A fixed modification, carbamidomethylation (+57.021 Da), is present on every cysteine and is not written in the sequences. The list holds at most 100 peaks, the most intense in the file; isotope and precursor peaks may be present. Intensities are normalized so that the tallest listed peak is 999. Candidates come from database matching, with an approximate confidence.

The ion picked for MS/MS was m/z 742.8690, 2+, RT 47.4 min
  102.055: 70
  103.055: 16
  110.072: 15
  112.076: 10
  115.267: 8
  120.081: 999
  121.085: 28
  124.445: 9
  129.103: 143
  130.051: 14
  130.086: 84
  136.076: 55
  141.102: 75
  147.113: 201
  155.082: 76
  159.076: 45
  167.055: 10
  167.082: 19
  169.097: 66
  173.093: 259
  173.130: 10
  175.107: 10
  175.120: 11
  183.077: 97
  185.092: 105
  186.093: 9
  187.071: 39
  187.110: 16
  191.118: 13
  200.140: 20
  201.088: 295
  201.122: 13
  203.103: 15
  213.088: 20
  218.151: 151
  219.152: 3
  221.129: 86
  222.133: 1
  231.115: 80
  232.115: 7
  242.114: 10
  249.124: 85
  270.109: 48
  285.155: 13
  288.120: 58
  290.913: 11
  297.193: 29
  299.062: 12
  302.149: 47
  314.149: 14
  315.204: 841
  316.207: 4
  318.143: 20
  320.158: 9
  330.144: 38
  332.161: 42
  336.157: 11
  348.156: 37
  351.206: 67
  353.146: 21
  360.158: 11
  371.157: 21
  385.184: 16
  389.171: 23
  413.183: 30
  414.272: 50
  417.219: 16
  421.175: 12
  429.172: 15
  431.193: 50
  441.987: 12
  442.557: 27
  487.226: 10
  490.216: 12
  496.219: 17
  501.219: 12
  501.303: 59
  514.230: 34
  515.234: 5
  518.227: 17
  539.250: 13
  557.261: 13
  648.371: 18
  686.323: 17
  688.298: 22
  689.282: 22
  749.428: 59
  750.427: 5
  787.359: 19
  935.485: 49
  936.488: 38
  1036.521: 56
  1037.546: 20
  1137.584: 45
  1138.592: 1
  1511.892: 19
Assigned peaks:
147.113: y(1)
218.151: y(2)
315.204: y(3)
414.272: y(4)
501.303: y(5)
648.371: y(6)
749.428: y(7)
935.485: y(9)
1137.584: y(11)
201.088: b(2)
348.156: b(3)
129.103: y(1)-18
130.086: y(1)-17
200.140: y(2)-18
201.122: y(2)-17
297.193: y(3)-18
183.077: b(2)-18
330.144: b(3)-18
431.193: b(4)-18
102.055: a(1)
173.093: a(2)
320.158: a(3)
141.102: int PA-28
159.076: int TG
169.097: int PA
175.107: int TT-28
185.092: int TT-18
187.071: int GE
187.110: int SV
203.103: int TT
221.129: int FT-28
231.115: int FT-18
249.124: int FT
270.109: int TGE-18
288.120: int TGE
318.143: int TFS-18
336.157: int TFS
120.081: immonium F
121.085: immonium F+i
186.093: int TT-18+i
219.152: y(2)+i
222.133: int FT-28+i
316.207: y(3)+i
750.427: y(7)+i
936.488: y(9)+i
1138.592: y(11)+i
Match: EAFTTGETFSVPAK
Confidence in the match: 0.99
PTMs: none
Chemical formula: C67H101N15O23
Calculated mass: 1483.7195 Da
Matched intensity: 81%
Cleavages seen: 10 of 13
Protein match: Peptidase S24 (FUT82_12545, A0AAE6IWX2)
Location: 206-219
Measured neutral mass: 1483.723 Da
Residues whose order the peaks leave open: E1-A2, G6-E7

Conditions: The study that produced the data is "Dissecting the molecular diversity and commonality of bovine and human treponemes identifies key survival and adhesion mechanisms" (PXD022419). Experimental condition: material: cell pellet. Proteolysis was carried out with trypsin. What were the spectra measured on? Q Exactive.